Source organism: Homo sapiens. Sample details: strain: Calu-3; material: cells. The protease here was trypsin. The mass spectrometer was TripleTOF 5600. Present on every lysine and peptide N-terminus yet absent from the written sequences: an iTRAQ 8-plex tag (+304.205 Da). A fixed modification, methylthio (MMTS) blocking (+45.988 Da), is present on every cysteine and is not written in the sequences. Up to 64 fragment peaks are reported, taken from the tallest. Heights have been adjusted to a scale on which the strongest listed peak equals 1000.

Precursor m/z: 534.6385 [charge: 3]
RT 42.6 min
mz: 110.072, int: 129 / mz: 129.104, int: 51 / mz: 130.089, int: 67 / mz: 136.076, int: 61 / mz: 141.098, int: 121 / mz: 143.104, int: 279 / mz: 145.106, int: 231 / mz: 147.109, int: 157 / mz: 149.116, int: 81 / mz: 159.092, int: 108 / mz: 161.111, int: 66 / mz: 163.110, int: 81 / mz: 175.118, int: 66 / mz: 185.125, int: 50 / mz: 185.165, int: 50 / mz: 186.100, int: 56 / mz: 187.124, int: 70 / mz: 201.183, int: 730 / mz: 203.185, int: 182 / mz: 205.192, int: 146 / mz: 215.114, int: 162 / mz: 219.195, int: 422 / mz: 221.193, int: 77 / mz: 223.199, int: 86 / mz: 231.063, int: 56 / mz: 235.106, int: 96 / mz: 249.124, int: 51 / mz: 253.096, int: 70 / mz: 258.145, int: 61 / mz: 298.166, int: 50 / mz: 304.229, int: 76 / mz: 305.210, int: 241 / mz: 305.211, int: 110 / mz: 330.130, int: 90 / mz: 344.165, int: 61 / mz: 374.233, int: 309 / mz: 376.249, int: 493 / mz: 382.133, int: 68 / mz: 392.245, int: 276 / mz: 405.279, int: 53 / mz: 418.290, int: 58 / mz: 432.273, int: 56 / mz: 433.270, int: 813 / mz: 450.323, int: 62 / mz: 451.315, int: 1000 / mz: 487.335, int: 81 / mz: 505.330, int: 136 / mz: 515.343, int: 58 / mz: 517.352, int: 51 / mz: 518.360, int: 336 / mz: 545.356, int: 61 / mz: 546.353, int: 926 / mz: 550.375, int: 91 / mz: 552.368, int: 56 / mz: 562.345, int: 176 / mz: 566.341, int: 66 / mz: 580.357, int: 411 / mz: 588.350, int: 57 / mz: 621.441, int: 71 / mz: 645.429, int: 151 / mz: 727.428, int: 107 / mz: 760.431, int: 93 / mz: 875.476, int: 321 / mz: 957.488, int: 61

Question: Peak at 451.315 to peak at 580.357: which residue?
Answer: Gap 129.042: glutamate (E), residue mass 129.043.

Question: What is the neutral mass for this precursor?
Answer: It is 1600.894 Da, since (m/z − 1.00728) × 3 gives that value.

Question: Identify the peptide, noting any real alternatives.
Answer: AGLVDDFEK
Probability: 99%
Other candidates: none

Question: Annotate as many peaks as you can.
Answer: tag ion at 305.211 | int. VDD at 330.130 | b1 at 376.249 | a2 at 405.279 | b2 at 433.270 | y1 at 451.315 | a3 at 518.360 | b3 at 546.353 | y2-H2O at 562.345 | y2 at 580.357 | b4 at 645.429 | y3 at 727.428 | b6 at 875.476 | y5 at 957.488

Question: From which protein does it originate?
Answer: ATP synthase peripheral stalk subunit d, mitochondrial (ATP5PD, O75947), residues 64 to 72.

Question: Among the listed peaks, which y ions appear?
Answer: y1, y2, y3 and y5.

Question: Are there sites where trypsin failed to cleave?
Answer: No site was missed.